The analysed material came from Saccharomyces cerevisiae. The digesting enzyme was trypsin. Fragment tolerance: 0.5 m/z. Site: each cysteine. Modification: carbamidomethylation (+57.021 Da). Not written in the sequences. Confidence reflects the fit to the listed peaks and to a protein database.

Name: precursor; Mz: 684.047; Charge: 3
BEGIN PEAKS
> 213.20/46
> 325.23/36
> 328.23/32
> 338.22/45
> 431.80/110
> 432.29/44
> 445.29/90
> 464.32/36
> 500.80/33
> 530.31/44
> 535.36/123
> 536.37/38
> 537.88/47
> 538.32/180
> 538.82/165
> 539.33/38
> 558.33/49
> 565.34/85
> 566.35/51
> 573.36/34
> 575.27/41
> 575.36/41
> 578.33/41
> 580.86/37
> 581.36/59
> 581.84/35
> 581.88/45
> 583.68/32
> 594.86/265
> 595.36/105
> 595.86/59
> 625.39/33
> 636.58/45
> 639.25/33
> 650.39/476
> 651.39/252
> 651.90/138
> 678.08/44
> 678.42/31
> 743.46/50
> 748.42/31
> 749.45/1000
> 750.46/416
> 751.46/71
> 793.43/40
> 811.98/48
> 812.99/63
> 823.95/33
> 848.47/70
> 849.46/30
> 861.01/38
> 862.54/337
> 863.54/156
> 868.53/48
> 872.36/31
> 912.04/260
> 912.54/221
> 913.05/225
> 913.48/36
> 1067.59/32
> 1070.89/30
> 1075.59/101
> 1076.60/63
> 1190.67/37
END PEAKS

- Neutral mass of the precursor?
  With 1.00728 as the proton mass, (m/z − 1.00728) × 3 = 2049.119 Da.

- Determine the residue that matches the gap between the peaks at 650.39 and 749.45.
  The peaks are 99.06 apart, matching valine (V) with residue mass 99.07.

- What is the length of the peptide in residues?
  Its length is 19 residues.

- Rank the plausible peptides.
  NISIHPLNEGLIVDAGFLK
Confidence: 99%

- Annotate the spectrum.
  749.45 y7
650.39 y6
750.46 y7+i
862.54 y8
594.86 b11^2
912.04 y17^2
538.32 b10^2
863.54 y8+i
535.36 y5
431.80 y8^2
1075.59 b10
445.29 b8^2
565.34 b5
1076.60 b10+i
581.36 y11^2
743.46 y14^2
811.98 y15^2
868.53 y16^2
536.37 y5+i
464.32 y4

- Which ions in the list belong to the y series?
  y4, y5, y6, y7, y8, y11, y14, y15, y16 and y17.

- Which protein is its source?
  Vacuolar protein 8 (VAC8, P39968), residues 318 to 336.